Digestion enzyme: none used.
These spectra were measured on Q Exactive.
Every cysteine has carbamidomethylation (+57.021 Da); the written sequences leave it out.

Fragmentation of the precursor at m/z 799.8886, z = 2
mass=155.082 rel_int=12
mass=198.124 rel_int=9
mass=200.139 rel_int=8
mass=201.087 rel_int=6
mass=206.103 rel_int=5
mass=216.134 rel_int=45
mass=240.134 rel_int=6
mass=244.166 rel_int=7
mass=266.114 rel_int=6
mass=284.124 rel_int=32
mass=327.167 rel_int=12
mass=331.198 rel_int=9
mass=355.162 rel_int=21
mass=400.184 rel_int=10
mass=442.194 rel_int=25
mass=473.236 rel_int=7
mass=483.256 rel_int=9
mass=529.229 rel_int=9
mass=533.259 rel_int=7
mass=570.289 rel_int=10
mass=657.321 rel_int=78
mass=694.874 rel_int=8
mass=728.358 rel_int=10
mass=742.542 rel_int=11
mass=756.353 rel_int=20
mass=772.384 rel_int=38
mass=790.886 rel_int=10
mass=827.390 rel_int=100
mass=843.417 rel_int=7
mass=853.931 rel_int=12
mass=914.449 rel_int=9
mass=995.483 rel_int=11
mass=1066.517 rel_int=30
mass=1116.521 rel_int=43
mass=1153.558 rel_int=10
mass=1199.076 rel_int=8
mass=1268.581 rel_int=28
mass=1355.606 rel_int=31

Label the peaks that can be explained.
155.08 b2 | 198.12 KS-H2O internal | 200.14 AK internal | 201.09 EA internal | 216.13 KS internal | 240.13 AAP internal | 244.17 y2 | 266.11 b3-H2O | 284.12 b3 | 327.17 a4 | 331.20 y3 | 355.16 b4 | 442.19 PAASD internal | 483.26 b5 | 529.23 PAASDS internal | 533.26 y5 | 570.29 b6 | 657.32 y7-H2O | 728.36 a8 | 756.35 b8 | 772.38 y8 | 790.89 parent-H2O²⁺ | 827.39 b9 | 843.42 y9 | 995.48 b11 | 1066.52 b12 | 1116.52 y12 | 1153.56 b13 | 1268.58 b14 | 1355.61 b15

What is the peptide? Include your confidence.
GPEAKSDAAPAASDSKP
Chance of being right: 99%